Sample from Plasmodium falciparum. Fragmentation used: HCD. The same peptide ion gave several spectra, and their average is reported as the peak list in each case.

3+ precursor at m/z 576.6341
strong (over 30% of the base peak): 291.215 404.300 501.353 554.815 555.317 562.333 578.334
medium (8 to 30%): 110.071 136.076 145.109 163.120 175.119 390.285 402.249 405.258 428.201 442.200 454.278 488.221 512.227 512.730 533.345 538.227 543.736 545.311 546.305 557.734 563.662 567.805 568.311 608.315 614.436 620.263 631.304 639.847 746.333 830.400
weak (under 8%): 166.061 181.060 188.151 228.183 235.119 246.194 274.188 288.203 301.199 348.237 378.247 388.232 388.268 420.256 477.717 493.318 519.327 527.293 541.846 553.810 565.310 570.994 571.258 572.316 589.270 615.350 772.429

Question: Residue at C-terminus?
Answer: Lysine (K)

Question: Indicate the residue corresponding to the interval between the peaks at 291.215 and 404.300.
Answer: gap=113.085; residue=leucine or isoleucine (L/I); residue mass=113.084

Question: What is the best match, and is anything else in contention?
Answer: {"[iTRAQ4plex]-DLEEDHAC[Carbamidomethyl]IPIK[iTRAQ4plex]": 0.99}

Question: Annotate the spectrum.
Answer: 110.071 -> Imm-H; 145.109 -> cleaved tag; 274.188 -> y1-NH3; 291.215 -> y1; 404.300 -> y2; 442.200 -> b6 2+; 477.717 -> b7 2+; 501.353 -> y3; 557.734 -> b8 2+; 614.436 -> y4; 631.304 -> b4; 746.333 -> b5

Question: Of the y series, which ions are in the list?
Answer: y1, y2, y3 and y4.

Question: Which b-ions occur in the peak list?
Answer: b4, b5, b6, b7 and b8.

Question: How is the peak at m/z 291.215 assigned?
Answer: The peak at m/z 291.215 is the ion y1, which here means the last residue (K), charge 1+.